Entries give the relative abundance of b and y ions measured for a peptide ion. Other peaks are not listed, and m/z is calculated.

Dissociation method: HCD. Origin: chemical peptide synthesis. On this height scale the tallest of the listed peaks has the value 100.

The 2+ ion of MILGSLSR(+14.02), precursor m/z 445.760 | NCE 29
189.135|2 (y1+)
245.132|23 (b2+)
276.167|2 (y2+)
323.698|1 (y6++)
358.216|1 (b3+)
389.251|2 (y3+)
476.283|7 (y4+)
533.304|42 (y5+)
646.388|100 (y6+)
759.472|9 (y7+)

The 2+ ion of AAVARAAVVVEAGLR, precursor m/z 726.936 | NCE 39
143.081|26 (b2+)
175.119|100 (y1+)
242.150|55 (b3+)
288.203|7 (y2+)
306.185|4 (b7++)
313.187|11 (b4+)
345.224|7 (y3+)
355.719|5 (b8++)
405.253|10 (b9++)
416.262|74 (y4+)
454.787|4 (b10++)
469.288|24 (b5+)
540.325|4 (b6+)
545.304|11 (y5+)
570.846|6 (y11++)
606.365|7 (y12++)
611.362|8 (b7+)
644.373|23 (y6+)
710.431|40 (b8+)
743.441|31 (y7+)
809.499|46 (b9+)
842.509|26 (y8+)
908.568|23 (b10+)
913.547|38 (y9+)
984.584|66 (y10+)
1037.610|50 (b11+)
1108.647|8 (b12+)
1165.669|26 (b13+)
1278.753|8 (b14+)

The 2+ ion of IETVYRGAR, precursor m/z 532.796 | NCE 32
175.119|54 (y1+)
243.134|39 (b2+)
303.178|13 (y3+)
344.182|12 (b3+)
361.209|8 (y6++)
411.733|100 (y7++)
476.254|15 (y8++)
606.313|6 (b5+)
721.410|7 (y6+)
762.414|8 (b6+)
822.458|15 (y7+)
890.473|19 (b8+)

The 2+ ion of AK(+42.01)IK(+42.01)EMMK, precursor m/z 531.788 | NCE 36
147.113|31 (y1+)
242.150|91 (b2+)
278.153|28 (y2+)
327.695|1 (b5++)
355.234|7 (b3+)
409.194|37 (y3+)
411.217|2 (y6++)
496.269|12 (y7++)
525.340|2 (b4+)
538.236|37 (y4+)
654.382|5 (b5+)
708.342|85 (y5+)
821.426|100 (y6+)
991.531|5 (y7+)

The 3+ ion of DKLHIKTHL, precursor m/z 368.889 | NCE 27
132.102|35 (y1+)
244.129|11 (b2+)
247.640|15 (b4++)
249.655|2 (y4++)
269.161|21 (y2+)
304.182|5 (b5++)
306.197|28 (y5++)
357.213|28 (b3+)
368.229|10 (b6++)
370.208|24 (y3+)
374.727|58 (y6++)
431.269|100 (y7++)
487.283|59 (b8++)
494.272|47 (b4+)
495.316|11 (y8++)
498.303|46 (y4+)
607.356|4 (b5+)
611.388|22 (y5+)
735.451|1 (b6+)
748.446|7 (y6+)
836.499|1 (b7+)

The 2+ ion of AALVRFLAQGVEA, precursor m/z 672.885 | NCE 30
143.081|8 (b2+)
219.098|31 (y2+)
256.166|16 (b3+)
318.166|5 (y3+)
355.234|5 (b4+)
375.187|5 (y4+)
386.247|4 (b7++)
421.766|4 (b8++)
485.795|15 (b9++)
503.246|8 (y5+)
511.335|11 (b5+)
514.306|51 (b10++)
574.283|4 (y6+)
658.404|8 (b6+)
771.488|52 (b7+)
842.525|45 (b8+)
970.583|55 (b9+)
990.537|8 (y9+)
1027.605|100 (b10+)
1089.605|4 (y10+)
1126.673|73 (b11+)
1202.689|1 (y11+)

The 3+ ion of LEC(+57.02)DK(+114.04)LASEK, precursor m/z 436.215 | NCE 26
147.113|13 (y1+)
217.616|2 (y4++)
243.134|35 (b2+)
274.158|4 (y5++)
276.155|8 (y2+)
363.187|42 (y3+)
380.668|7 (b5++)
395.227|9 (y6++)
403.165|7 (b3+)
434.225|100 (y4+)
437.210|6 (b6++)
452.740|4 (y7++)
472.729|2 (b7++)
518.192|16 (b4+)
532.756|52 (y8++)
547.309|42 (y5+)
597.277|32 (y9++)
760.329|12 (b5+)
789.446|4 (y6+)
873.413|2 (b6+)
904.473|3 (y7+)

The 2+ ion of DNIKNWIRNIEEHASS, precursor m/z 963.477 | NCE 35
106.050|2 (y1+)
193.082|3 (y2+)
230.077|100 (b2+)
343.161|17 (b3+)
401.178|43 (y4+)
471.256|4 (b4+)
530.221|13 (y5+)
577.807|4 (b9++)
585.299|15 (b5+)
634.349|4 (b10++)
659.263|8 (y6+)
698.870|9 (b11++)
763.392|23 (b12++)
771.378|9 (b6+)
792.400|12 (y13++)
831.921|50 (b13++)
867.440|36 (b14++)
905.963|7 (y15++)
910.956|15 (b15++)
1040.564|5 (b8+)
1042.491|10 (y9+)
1154.607|5 (b9+)
1155.575|10 (y10+)
1267.691|6 (b10+)
1341.655|9 (y11+)
1396.733|11 (b11+)
1455.698|9 (y12+)
1525.776|8 (b12+)